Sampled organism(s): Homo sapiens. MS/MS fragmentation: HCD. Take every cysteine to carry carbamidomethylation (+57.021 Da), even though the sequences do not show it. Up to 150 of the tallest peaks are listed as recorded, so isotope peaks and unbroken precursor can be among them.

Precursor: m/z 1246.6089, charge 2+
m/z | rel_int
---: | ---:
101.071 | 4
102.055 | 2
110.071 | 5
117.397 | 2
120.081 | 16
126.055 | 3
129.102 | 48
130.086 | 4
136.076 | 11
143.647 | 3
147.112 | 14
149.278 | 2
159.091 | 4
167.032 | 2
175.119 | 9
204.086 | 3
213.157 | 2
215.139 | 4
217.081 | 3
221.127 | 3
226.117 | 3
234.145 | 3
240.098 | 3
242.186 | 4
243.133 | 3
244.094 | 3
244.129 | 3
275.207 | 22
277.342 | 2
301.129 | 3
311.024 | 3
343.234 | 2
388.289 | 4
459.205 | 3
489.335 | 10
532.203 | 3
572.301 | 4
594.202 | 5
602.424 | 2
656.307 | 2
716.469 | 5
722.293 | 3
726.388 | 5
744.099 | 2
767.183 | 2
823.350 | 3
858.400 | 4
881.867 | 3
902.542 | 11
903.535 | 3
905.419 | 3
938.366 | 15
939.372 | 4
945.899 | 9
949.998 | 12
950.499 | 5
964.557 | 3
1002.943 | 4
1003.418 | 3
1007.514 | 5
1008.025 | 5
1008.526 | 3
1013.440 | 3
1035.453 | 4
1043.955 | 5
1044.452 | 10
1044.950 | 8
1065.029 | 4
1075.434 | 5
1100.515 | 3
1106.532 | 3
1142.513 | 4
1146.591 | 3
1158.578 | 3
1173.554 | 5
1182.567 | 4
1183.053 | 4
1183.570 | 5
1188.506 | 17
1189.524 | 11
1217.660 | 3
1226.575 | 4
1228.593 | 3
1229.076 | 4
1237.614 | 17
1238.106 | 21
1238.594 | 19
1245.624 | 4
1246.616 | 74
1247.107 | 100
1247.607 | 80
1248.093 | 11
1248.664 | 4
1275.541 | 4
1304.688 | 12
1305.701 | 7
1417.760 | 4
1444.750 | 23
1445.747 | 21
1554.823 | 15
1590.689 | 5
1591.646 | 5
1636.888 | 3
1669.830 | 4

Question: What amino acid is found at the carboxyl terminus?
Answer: K (lysine).

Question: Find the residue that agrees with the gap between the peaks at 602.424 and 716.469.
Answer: Here the gap is 114.045, a match for asparagine (N) with its residue mass of 114.043.

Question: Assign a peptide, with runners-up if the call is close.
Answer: {"FTDDDKTDHLSWEWNLTIKK": "99%"}

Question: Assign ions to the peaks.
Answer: 102.055 [Imm-E], 110.071 [Imm-H], 120.081 [Imm-F], 129.102 [y1-H2O], 130.086 [y1-NH3], 147.112 [y1], 159.091 [Imm-W], 215.139 [int. LT], 217.081 [int. TD], 221.127 [a2], 242.186 [int. IK], 244.129 [int. DK], 275.207 [y2], 301.129 [int. WN], 343.234 [int. TIK], 388.289 [y3], 489.335 [y4], 594.202 [b5], 602.424 [y5], 716.469 [y6], 722.293 [b6], 823.350 [b7], 902.542 [y7], 938.366 [b8], 939.372 [b8 iso1], 945.899 [b15 2+], 949.998 [y15 2+], 950.499 [y15 2+ iso1], 1007.514 [y16 2+], 1008.025 [y16 2+ iso1], 1008.526 [y16 2+ iso2], 1043.955 [b17-H2O 2+], 1044.452 [b17-NH3 2+], 1044.950 [b17-NH3 2+ iso1], 1065.029 [y17 2+], 1075.434 [b9], 1100.515 [b18-H2O 2+], 1173.554 [b19 2+], 1188.506 [b10], 1217.660 [y9], 1237.614 [precursor-H2O 2+], 1238.106 [precursor-H2O 2+ iso1], 1275.541 [b11], 1304.688 [y10], 1305.701 [y10 iso1], 1417.760 [y11], 1554.823 [y12], 1590.689 [b13], 1669.830 [y13]

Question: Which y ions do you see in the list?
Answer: y1, y2, y3, y4, y5, y6, y7, y9, y10, y11, y12, y13, y15, y16 and y17.

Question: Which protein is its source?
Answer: Rho GDP-dissociation inhibitor 1 (ARHGDIA, P52565), residues 181 to 200.